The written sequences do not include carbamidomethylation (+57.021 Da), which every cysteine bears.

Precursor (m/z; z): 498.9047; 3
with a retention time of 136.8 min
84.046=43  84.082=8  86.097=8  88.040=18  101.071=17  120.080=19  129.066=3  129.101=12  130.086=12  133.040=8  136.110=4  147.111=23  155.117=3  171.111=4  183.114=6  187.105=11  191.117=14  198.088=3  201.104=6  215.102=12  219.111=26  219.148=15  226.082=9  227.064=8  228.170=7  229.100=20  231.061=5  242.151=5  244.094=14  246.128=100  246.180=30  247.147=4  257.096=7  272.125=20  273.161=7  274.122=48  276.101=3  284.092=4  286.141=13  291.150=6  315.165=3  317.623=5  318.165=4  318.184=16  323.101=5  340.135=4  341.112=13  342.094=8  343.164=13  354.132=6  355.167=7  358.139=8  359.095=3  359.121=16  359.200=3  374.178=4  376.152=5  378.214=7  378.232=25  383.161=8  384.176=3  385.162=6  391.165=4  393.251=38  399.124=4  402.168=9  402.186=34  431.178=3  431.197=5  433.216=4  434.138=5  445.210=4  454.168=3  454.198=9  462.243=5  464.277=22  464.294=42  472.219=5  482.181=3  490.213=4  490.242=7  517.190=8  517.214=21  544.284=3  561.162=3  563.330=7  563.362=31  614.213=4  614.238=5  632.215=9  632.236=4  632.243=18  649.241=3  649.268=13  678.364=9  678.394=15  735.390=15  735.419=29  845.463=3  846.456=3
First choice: CLQDDQGDVAFVK, 99%
Modified residues: only the fixed ones | Mass error: +6.8 ppm | Backbone bonds with an ion: 11 of 12 | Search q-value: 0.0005 | Residues whose order the peaks leave open: C1-L2
Labelled peaks: y1 147.111; y2 246.180; y3 393.251; y4 464.294; y5 563.362; y6 678.394; y7 735.390; b2 274.122; b3 402.186; b4 517.214; b5 632.236; y1-18 129.101; y1-17 130.086; y2-18 228.170; y7-18^2+ 359.200; y8-18 845.463; y8-17 846.456; b3-18 384.176; b3-17 385.162; b5-18 614.213; a1 133.040; a2 246.128; a3 374.178; int. VA 171.111; int. DV-28 187.105; int. AF-28 191.117; int. DV 215.102; int. AF 219.111; int. FV-28 219.148; int. DD 231.061; int. LQ 242.151; int. QD 244.094; int. FV 247.147; int. GDV 272.125; int. DVA 286.141; int. VAF 318.184; int. GDVA 343.164; int. QDD 359.121; int. DVAF 433.216; imm. Q-17 84.046; imm. K-17 84.082; imm. L/I 86.097; imm. D 88.040; imm. Q 101.071; imm. F 120.080

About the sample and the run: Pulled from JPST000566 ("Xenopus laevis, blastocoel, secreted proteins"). Source organism: Xenopus laevis. Proteins were digested with trypsin.